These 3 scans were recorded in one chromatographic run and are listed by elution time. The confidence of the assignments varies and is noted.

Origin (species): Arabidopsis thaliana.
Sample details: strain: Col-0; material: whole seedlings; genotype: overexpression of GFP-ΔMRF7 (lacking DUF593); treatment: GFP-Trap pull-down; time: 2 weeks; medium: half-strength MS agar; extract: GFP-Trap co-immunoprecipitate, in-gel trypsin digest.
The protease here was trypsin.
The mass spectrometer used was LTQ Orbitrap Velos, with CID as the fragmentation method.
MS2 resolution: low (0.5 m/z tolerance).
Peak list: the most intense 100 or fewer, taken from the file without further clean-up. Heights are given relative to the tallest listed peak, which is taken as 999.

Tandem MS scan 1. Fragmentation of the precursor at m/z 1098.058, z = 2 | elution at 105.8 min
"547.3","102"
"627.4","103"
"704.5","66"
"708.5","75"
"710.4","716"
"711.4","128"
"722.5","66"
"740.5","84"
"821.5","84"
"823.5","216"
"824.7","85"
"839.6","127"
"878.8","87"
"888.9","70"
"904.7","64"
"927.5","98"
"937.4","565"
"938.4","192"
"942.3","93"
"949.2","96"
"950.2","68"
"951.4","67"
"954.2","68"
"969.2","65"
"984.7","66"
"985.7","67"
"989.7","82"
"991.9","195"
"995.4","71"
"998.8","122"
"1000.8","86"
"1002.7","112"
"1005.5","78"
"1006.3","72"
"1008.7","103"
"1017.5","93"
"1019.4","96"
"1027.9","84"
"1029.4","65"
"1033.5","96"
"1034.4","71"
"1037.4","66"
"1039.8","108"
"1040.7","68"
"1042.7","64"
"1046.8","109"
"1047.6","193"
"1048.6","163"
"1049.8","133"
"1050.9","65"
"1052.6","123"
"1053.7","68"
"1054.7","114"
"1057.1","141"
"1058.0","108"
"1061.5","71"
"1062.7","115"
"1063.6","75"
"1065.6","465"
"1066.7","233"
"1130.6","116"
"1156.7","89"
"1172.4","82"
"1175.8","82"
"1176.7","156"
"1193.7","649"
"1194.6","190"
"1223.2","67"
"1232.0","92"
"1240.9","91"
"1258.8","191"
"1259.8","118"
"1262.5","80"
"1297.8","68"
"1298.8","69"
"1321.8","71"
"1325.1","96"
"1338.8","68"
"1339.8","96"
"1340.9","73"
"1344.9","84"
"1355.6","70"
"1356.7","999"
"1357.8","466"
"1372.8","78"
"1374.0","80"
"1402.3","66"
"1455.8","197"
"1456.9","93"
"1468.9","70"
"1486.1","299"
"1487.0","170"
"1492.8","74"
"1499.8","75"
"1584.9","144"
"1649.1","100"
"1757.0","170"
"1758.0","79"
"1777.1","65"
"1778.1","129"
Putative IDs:
  LVLLGDEVYQQNIYQDER - 99%
Ion assignments: y10 at 1356.7, y5 at 710.4, y9 at 1193.7, y7 at 937.4, y10 isotope at 1357.8, y8 at 1065.6, b13 at 1486.1, y8 isotope at 1066.7, y6 at 823.5, y11 at 1455.8, y8-H2O at 1047.6, y7 isotope at 938.4, b11 at 1258.8, y9 isotope at 1194.6, y14 at 1757.0, b13 isotope at 1487.0, y12 at 1584.9, y5 isotope at 711.4, b8 at 839.6, b11 isotope at 1259.8, b10 at 1130.6, b9 at 1002.7, y4 at 547.3, b14 at 1649.1, y11 isotope at 1456.9, b8-H2O at 821.5, b7 at 740.5, b12 isotope at 1374.0, y14 isotope at 1758.0, b12 at 1372.8, b13-NH3 at 1468.9, y10-H2O at 1338.8, b9-H2O at 984.7, b7-H2O at 722.5, b15 at 1777.1

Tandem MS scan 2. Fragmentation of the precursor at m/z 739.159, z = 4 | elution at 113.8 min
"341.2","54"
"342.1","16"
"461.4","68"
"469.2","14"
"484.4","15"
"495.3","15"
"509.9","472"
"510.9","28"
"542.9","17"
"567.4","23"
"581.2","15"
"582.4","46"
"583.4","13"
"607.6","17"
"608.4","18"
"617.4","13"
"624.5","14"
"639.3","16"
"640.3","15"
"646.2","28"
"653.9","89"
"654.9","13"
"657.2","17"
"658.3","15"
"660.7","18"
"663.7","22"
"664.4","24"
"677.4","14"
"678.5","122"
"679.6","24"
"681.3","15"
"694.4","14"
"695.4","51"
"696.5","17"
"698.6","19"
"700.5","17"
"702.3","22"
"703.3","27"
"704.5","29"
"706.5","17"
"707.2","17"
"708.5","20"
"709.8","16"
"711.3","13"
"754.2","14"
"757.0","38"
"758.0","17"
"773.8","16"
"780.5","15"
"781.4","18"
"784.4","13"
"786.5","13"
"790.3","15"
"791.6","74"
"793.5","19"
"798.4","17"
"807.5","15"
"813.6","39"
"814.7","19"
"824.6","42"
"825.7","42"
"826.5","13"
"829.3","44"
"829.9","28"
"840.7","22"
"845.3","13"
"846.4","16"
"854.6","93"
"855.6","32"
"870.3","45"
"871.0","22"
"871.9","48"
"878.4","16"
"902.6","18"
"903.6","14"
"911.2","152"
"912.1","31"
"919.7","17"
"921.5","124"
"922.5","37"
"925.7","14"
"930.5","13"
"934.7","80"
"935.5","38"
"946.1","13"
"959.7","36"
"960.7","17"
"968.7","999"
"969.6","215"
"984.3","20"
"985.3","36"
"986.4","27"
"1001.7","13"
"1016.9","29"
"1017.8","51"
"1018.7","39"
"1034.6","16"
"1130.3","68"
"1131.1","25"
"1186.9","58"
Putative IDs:
  N(deam)GIAVEKPIYNHVTGLLDPPELIQPPK - 45%
  NGIAVEKPIYN(deam)HVTGLLDPPELIQPPK - 45%
Localization is not certain.
Ion assignments (best match): b18++ at 968.7, y9++ at 509.9, b17++ at 911.2, y8 at 921.5, y6-NH3 or b19+++ at 678.5, b16++ at 854.6, y17++ at 934.7, b21++ at 1130.3, y3 at 341.2, y5 at 582.4, y7 at 824.6, y8 isotope at 922.5, y5 isotope at 583.4

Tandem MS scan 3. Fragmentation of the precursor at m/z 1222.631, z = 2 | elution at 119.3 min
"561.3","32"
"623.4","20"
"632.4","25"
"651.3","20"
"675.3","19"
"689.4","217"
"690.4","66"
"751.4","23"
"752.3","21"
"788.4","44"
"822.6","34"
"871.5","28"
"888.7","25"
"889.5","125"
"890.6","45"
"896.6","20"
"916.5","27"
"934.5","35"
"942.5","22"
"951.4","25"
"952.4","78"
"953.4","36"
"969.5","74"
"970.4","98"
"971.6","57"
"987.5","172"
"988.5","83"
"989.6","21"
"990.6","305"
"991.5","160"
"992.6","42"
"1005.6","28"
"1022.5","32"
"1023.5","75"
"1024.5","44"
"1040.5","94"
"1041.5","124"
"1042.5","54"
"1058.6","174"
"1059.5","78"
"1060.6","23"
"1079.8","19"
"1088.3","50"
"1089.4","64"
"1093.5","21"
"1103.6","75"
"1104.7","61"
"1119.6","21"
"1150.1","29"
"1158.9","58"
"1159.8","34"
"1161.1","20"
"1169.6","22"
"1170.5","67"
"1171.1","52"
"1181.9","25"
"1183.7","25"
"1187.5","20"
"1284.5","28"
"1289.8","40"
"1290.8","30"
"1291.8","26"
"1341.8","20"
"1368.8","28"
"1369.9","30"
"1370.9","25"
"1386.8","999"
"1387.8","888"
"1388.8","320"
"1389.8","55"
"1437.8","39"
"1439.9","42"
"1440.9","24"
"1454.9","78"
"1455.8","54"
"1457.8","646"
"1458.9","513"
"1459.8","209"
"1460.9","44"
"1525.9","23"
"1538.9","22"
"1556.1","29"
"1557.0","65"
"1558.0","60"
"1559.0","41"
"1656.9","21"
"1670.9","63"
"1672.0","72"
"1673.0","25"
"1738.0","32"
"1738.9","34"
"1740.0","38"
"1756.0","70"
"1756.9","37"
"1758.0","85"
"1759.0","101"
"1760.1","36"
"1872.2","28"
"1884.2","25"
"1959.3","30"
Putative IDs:
  AGPSSSSLSNVAPWITTVGAGTLDR - 99%
Ion assignments: y13 at 1386.8, y13 isotope at 1387.8, y14 at 1457.8, y14 isotope at 1458.9, y10 at 990.6, y7 at 689.4, b12 at 1058.6, b11 at 987.5, y10 isotope at 991.5, y9 at 889.5, b12-NH3 at 1041.5, y17 isotope at 1759.0, b11-NH3 at 970.4, b12-H2O at 1040.5, y17 at 1758.0, b11 isotope at 988.5, b15 at 1454.9, b12 isotope at 1059.5, y11 at 1103.6, b11-H2O at 969.5, y16 isotope at 1672.0, b18 at 1756.0, y7 isotope at 690.4, y15 at 1557.0, y16 at 1670.9, y11 isotope at 1104.7, y15 isotope at 1558.0, b11-NH3 isotope at 971.6, b12-NH3 isotope at 1042.5, b15 isotope at 1455.8, y9 isotope at 890.6, y8 at 788.4, y12 at 1289.8, b15-NH3 at 1437.8, b18 isotope at 1756.9, b18-H2O at 1738.0, y5 at 561.3, y12 isotope at 1290.8, y13-H2O at 1368.8, y6 at 632.4, b17 at 1656.9, b14 at 1341.8